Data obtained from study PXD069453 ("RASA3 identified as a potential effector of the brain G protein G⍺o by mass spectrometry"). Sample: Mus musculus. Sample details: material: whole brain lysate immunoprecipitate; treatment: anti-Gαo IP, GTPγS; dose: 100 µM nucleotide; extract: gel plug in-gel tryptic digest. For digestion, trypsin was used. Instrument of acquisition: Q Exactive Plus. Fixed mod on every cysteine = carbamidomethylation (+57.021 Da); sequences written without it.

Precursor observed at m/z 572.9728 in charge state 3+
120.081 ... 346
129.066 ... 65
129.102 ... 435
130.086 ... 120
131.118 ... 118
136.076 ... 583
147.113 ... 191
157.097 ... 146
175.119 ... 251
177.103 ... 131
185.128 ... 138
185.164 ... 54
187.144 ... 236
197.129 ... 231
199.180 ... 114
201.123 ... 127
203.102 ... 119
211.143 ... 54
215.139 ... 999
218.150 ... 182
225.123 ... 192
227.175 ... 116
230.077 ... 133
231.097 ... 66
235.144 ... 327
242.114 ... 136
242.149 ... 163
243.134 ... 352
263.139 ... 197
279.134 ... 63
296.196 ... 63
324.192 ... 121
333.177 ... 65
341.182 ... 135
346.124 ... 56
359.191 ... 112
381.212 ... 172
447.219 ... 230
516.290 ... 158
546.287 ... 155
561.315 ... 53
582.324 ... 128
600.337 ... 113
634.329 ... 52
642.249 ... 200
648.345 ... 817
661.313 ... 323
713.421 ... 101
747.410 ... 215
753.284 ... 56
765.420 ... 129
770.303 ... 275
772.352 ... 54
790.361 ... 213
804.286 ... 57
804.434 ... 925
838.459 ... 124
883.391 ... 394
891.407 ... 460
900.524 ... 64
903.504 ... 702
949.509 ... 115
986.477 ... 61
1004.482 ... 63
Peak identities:
y1 +K 147.113
y2 +A 218.150
y3 +D 333.177
y4 +N 447.219
y5 +V 546.287
y6 +D 661.313
y7 +E 790.361
y8 +T 891.407
y9 +L 1004.482
b2 +IQ 242.149
b6 600.337
b7 +L 713.421
y1-H2O 129.102
y1-NH3 130.086
y2-NH3 201.123
y7-H2O 772.352
y9-H2O 986.477
b2-NH3 225.123
b6-H2O 582.324
internal TED 346.124
internal SATV 359.191
Shortlist:
- IQSATVLLTEDVNDAK | almost certain
Elemental formula: C73H125N19O28 | Precursor mass error: +1.4 ppm | Explained intensity: 27% | Source protein: F-box only protein 22 (Fbxo22, Q78JE5) | Location: 284-299 | Species: Mus musculus | Precursor neutral mass: 1715.897 Da | Stretches of unproven order: I1-Q2, S3-V6